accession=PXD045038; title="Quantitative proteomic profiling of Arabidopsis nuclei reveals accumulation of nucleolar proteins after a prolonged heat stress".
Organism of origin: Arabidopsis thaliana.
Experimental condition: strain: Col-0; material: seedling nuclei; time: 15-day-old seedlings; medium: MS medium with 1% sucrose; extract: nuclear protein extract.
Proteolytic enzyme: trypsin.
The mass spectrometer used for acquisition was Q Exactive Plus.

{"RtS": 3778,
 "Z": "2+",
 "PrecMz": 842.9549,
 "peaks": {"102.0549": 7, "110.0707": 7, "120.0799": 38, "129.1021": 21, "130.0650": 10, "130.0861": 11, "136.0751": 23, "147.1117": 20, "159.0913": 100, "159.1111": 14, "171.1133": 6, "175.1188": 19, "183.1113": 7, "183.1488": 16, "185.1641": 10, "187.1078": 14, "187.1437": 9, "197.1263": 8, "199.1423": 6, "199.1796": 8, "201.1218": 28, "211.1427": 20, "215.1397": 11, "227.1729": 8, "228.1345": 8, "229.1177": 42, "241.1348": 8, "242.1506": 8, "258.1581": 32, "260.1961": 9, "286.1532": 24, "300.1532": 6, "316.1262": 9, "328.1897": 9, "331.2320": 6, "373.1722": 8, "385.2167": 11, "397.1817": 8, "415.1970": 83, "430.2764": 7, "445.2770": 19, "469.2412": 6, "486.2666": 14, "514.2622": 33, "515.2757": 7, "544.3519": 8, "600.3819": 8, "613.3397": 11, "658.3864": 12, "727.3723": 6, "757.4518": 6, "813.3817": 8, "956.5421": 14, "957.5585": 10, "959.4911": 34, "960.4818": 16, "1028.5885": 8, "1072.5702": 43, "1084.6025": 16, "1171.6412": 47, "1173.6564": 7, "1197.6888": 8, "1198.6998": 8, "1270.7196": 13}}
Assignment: VEWVVLDWNVNAIK [0.99]
Monoisotopic mass: 1683.8984 Da
Share of listed intensity explained: 61%
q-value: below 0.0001
Neutral mass: 1683.895 Da
Residues the ladder does not order: V1-E2, D7-W8
Peak labels: 147.1117 [y1], 260.1961 [y2], 331.2320 [y3], 445.2770 [y4], 544.3519 [y5], 658.3864 [y6], 959.4911 [y8], 1072.5702 [y9], 1171.6412 [y10], 1270.7196 [y11], 229.1177 [b2], 415.1970 [b3], 514.2622 [b4], 613.3397 [b5], 129.1021 [y1-H2O], 130.0861 [y1-NH3], 397.1817 [b3-H2O], 201.1218 [a2], 486.2666 [a4], 199.1423 [int VV], 258.1581 [int WV-CO], 286.1532 [int WV], 316.1262 [int EW], 102.0549 [Imm-E], 159.0913 [Imm-W]